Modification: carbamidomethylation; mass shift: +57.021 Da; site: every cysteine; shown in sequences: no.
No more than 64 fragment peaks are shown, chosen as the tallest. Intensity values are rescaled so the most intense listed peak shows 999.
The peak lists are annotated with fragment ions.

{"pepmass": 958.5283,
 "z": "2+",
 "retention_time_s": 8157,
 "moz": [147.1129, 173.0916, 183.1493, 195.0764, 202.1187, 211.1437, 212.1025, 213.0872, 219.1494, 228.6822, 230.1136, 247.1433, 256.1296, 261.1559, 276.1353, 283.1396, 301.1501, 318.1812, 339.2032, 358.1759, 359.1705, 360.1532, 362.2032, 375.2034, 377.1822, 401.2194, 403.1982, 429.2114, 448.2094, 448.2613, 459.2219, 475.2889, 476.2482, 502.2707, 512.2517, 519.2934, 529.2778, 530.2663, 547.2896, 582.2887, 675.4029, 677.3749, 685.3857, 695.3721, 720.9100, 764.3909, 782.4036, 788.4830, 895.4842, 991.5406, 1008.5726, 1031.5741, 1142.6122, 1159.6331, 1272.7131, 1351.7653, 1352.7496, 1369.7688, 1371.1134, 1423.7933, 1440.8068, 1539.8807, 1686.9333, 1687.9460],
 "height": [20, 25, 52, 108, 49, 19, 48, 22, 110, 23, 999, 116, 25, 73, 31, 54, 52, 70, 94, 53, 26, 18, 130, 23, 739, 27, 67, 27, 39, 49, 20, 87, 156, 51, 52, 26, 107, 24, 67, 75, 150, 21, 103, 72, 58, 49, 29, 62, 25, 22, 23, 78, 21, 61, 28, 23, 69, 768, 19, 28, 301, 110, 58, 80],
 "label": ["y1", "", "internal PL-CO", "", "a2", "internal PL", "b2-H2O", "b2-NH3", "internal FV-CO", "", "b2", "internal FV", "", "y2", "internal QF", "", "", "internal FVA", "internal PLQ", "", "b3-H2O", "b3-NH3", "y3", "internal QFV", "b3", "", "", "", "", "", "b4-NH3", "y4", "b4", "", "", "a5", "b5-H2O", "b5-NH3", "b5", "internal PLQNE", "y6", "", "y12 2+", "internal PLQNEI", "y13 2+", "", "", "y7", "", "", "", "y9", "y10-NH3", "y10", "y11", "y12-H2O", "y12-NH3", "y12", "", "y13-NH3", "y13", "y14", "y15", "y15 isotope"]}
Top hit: TQFVAPLQNEISLLTNK (99%)
Modifications: none
Chemical formula: C86H142N22O27
Monoisotopic mass: 1915.0415 Da
Protein: AIP3 domain-containing protein (C14F11.4, B3WFT8)
Residues: 123-139
Taxon: Caenorhabditis elegans
Residues whose order the peaks leave open: T1-Q2, N9-E10, S12-L13

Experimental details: The sample is from Caenorhabditis elegans. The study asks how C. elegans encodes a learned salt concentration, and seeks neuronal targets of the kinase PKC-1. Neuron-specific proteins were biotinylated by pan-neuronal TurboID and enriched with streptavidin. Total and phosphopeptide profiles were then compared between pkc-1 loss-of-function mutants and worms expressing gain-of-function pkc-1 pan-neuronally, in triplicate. The sample: material: whole animals, neuronal proteins labelled by TurboID; genotype: pan-neuronal pkc-1(A160E) gain of function; pan-neuronal TurboID; time: young adult; extract: streptavidin-enriched proteins, total peptides. Digestion enzyme: trypsin. Setup: Q Exactive HF, HCD.